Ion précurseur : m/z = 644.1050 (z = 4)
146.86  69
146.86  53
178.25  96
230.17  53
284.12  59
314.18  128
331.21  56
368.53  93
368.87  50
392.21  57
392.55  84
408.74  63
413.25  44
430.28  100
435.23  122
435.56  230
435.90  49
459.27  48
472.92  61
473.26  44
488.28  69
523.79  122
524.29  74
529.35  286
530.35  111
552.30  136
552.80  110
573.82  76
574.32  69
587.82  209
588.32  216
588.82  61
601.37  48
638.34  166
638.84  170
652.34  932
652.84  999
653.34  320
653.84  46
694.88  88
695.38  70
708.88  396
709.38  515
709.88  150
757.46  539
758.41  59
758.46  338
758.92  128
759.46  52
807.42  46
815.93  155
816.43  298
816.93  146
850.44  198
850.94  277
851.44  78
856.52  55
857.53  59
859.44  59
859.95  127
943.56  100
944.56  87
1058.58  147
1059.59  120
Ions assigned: none made
ID: unknown
Precursor neutral mass: 2572.391 Da

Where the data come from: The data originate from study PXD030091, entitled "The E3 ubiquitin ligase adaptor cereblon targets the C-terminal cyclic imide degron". The study covers Homo sapiens and Bos taurus. Conditions of this sample: strain: MM.1S; material: cultured cells; extract: tryptic peptides, high-pH reversed-phase fraction; fraction: 14. Protein digestion was performed with trypsin. Mass spectrometer Orbitrap Fusion Lumos, fragmentation HCD. Fragment m/z values are accurate only to about 0.5.